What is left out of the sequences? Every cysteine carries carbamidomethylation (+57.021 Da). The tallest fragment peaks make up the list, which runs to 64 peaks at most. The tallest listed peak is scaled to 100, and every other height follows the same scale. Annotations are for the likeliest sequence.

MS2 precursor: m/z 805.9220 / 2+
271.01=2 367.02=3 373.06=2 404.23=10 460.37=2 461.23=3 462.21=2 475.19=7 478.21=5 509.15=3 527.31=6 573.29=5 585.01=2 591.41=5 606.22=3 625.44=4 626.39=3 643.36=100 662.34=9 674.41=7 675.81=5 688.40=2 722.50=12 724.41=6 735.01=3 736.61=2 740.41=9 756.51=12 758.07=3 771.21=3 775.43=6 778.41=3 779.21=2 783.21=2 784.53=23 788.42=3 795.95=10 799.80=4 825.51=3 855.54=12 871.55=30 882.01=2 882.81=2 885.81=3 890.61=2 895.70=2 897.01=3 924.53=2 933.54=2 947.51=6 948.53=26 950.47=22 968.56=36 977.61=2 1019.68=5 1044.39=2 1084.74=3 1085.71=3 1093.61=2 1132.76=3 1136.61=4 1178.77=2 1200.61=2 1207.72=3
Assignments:
y3 +TQR	404.23
y4 +A	475.19
y6 +PA	643.36
y7 +I	756.51
y8 +D	871.55
y10 +NV	1084.74
b6	527.31
b8 +NV	740.41
b9 +D	855.54
b10 +I	968.56
b12 +PA	1136.61
b13 +A	1207.72
y6-H2O	625.44
b8-H2O	722.50
b10-H2O	950.47
What it could be: {"AGIGLDNVDIPAATQR": "90%"}
Chemical formula: C68H115N21O24
Calculated monoisotopic mass: 1609.8424 Da
Error: -8.0 ppm
Explained intensity: 56%
Bonds covered: 6 of 15
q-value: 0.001
From protein: D-3-phosphoglycerate dehydrogenase (serA_2, A0A5K7ZZ24)
Neutral mass: 1609.829 Da

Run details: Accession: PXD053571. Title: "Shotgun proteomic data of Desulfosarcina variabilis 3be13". The sample was prepared from Desulfosarcina variabilis str. Montpellier. Conditions of this sample: strain: 3be13; material: cell pellet. Enzyme used for proteolysis: trypsin. Source instrument: Bruker Daltonics amaZon series. Low-resolution MS/MS; allow 0.5 m/z on fragment masses.